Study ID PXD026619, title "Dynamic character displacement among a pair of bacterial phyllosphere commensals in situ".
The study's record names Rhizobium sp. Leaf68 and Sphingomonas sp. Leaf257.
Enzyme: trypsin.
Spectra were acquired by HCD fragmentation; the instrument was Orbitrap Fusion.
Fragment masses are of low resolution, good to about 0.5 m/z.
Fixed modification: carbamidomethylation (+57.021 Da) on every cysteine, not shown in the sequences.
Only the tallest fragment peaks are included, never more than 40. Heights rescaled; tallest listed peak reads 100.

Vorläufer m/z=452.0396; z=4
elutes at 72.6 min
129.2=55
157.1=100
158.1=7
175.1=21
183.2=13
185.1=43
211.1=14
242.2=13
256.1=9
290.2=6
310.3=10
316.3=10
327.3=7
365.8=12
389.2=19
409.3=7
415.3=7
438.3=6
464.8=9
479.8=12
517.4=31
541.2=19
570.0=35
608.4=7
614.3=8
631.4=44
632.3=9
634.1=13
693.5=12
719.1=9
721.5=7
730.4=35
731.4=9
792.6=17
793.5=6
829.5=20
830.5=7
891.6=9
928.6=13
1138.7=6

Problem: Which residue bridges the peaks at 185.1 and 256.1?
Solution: It works out to 71.0, which fits alanine (A) (residue mass 71.0).

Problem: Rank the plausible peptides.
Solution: ALALGLKPIVVVNKVDR [near certain]

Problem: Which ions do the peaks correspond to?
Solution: y1 (175.1), y2 (290.2), y3 (389.2), y5 (631.4), y5^2+ (316.3), y6 (730.4), y6^2+ (365.8), y7 (829.5), y7^2+ (415.3), y8 (928.6), y8^2+ (464.8), y8^3+ (310.3), y10 (1138.7), y10^2+ (570.0), y11^2+ (634.1), y13^2+ (719.1), y15^3+ (541.2), b2 (185.1), b3 (256.1), y5-17 (614.3), y1-18 or a2 (157.1), b10-18^2+ or y13^3+ (479.8), y4 or y14^3+ (517.4), y5 isotope (632.3), y6 isotope (731.4), y7 isotope (830.5)

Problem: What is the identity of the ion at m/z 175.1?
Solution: It is y1 at m/z 175.1: the last residue (R), charge 1+.